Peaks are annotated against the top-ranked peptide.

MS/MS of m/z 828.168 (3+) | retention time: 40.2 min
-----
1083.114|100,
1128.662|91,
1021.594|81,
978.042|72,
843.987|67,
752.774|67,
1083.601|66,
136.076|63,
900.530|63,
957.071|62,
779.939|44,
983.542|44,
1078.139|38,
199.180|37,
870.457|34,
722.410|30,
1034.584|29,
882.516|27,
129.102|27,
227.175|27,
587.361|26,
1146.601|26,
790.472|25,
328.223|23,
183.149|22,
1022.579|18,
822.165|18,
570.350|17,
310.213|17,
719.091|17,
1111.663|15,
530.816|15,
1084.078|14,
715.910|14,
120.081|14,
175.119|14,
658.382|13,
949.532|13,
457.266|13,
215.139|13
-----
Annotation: 120.081 [imm. F]; 175.119 [y1]; 199.180 [a2]; 227.175 [b2]; 310.213 [b3-18]; 328.223 [b3]; 457.266 [internal LTLE]; 530.816 [y9^2+]; 570.350 [b5]; 587.361 [y10^2+]; 715.910 [y12^2+]; 719.091 [y18^3+]; 752.774 [y19^3+]; 779.939 [y13^2+]; 790.472 [y20^3+]; 822.165 [parent-18^3+]; 843.987 [y14^2+]; 900.530 [y15^2+]; 957.071 [y16^2+]; 1021.594 [y17^2+]; 1078.139 [y18^2+]; 1128.662 [y19^2+]
Top candidate: LLTLELLKQQELPGRTLIFTR
Reliability: confident
Could also be: none
Chemical formula: C114H196N30O31 | Intensity explained: 56% | Backbone bonds with an ion: 12 of 20 | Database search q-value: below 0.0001 | Protein: DEAD-box ATP-dependent RNA helicase RhpA (Amuc_0015, B2UL73) | Residues: 237-257 | Taxon: Akkermansia muciniphila | Observed mass: 2481.482 Da | Order not fixed by the main ion series: Q10-E11, P13-T20
Likely interfering peptide: ITSKDIPDIYPIGSEIMVQVTKGPIGTKGPR, 4+, precursor 828.46. Ions: 215.139 [b2]; 658.382 [b6]; 870.457 [b8]; 882.516 [y9]; 983.542 [b9]; 1111.663 [y11]; 1146.601 [b10]

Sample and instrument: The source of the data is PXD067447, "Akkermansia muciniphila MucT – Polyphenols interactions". Sample species: Akkermansia muciniphila ATCC BAA-835. Sample conditions: strain: MucT (ATCC BAA-835); material: cells; medium: basal medium; treatment: vehicle control; time: 12 h. The peptides result from digestion with trypsin. The measurements used Orbitrap Exploris 480 as the mass spectrometer and HCD for fragmentation.